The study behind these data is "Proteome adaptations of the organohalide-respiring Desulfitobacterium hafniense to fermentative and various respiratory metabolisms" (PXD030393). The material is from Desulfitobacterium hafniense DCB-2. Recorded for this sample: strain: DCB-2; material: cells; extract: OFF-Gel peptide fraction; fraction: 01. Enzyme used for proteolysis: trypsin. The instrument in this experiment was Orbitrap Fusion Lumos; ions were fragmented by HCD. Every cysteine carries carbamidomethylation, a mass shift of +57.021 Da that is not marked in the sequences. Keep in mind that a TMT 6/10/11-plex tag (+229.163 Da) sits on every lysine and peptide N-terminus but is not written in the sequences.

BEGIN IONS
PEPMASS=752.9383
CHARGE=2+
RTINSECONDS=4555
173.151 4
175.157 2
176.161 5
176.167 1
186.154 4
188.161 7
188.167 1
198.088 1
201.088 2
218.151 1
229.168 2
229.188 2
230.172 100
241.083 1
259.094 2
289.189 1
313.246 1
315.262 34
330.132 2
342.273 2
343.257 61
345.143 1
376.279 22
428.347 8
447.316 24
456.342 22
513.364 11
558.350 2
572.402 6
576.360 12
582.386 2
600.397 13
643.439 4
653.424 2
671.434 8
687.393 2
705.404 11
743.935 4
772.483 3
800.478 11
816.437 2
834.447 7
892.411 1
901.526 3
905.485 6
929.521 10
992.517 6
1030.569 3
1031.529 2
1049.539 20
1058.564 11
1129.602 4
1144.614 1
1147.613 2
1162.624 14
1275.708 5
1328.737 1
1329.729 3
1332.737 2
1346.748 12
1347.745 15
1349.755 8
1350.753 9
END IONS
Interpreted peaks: [(376.279, "y1 +K"), (447.316, "y2 +A"), (576.360, "y3 +E"), (705.404, "y4 +E"), (834.447, "y5 +E"), (905.485, "y6 +A"), (992.517, "y7 +S"), (1049.539, "y8 +G"), (1162.624, "y9 +I"), (343.257, "b1 +L"), (456.342, "b2 +I"), (513.364, "b3 +G"), (600.397, "b4 +S"), (671.434, "b5 +A"), (800.478, "b6 +E"), (929.521, "b7 +E"), (1058.564, "b8 +E"), (1129.602, "b9 +A"), (558.350, "y3-H2O"), (687.393, "y4-H2O"), (816.437, "y5-H2O"), (1031.529, "y8-H2O"), (1144.614, "y9-H2O"), (582.386, "b4-H2O"), (653.424, "b5-H2O"), (315.262, "a1"), (428.347, "a2"), (572.402, "a4"), (643.439, "a5"), (772.483, "a6"), (901.526, "a7"), (1030.569, "a8"), (743.935, "precursor-H2O++"), (201.088, "AE internal"), (241.083, "EE-H2O internal"), (259.094, "EE internal"), (330.132, "AEE internal"), (345.143, "GSAE internal"), (230.172, "whole tag")]
Proposed sequence: LIGSAEEEAK
Assignment confidence: 0.99
Modifications: only the fixed ones; Error: +4.7 ppm; Intensity explained: 83%; Bonds covered: 9 of 9; Source protein: Ribonuclease Y (rny, Q24W62); Residues: 43-52; Taxon: Desulfitobacterium hafniense; Observed mass: 1503.862 Da